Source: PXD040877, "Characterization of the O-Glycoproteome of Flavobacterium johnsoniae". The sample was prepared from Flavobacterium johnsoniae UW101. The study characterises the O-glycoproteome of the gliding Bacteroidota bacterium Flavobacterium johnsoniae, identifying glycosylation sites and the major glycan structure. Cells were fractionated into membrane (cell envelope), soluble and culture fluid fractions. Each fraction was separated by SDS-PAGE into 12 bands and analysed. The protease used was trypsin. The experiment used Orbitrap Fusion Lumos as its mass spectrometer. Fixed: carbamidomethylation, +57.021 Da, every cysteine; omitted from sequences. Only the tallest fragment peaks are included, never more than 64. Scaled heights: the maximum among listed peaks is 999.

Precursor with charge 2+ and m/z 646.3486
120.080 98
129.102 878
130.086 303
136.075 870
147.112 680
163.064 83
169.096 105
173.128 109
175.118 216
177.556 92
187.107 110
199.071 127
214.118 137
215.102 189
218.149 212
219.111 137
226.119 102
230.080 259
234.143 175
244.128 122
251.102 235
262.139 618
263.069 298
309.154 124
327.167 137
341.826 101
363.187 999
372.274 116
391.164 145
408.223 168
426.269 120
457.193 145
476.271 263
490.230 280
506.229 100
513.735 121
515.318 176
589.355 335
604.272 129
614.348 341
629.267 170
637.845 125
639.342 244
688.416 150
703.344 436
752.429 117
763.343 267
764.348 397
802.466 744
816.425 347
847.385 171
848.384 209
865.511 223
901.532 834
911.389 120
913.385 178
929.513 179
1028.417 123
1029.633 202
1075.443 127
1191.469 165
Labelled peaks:
129.10	y1-H2O
130.09	y1-NH3
147.11	y1
199.07	b2-CH4SO
214.12	int VN
244.13	y2-H2O
262.14	y2
263.07	b2
327.17	b3-CH4SO
363.19	y3
391.16	b3
426.27	int VNVL
476.27	y4
490.23	b4
515.32	y9++
589.36	y5
604.27	b5
614.35	prec-CH4SO++
639.34	b6-CH4SO
688.42	y6
703.34	b6
752.43	b7-CH4SO
802.47	y7
816.43	b7
865.51	b8-CH4SO
901.53	y8
929.51	b8
1029.63	y9
Ranking:
1) M[Oxidation]DKVNVLITDK	99%
Modifications: oxidation on M1; Formula: C55H98N14O19S; Precursor error: -2.1 ppm; Share of listed intensity explained: 62%; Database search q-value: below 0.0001; Protein match: Heavy metal translocating P-type ATPase (Fjoh_3074, A5FFC0); Location: 525-535; Protein's organism: Flavobacterium johnsoniae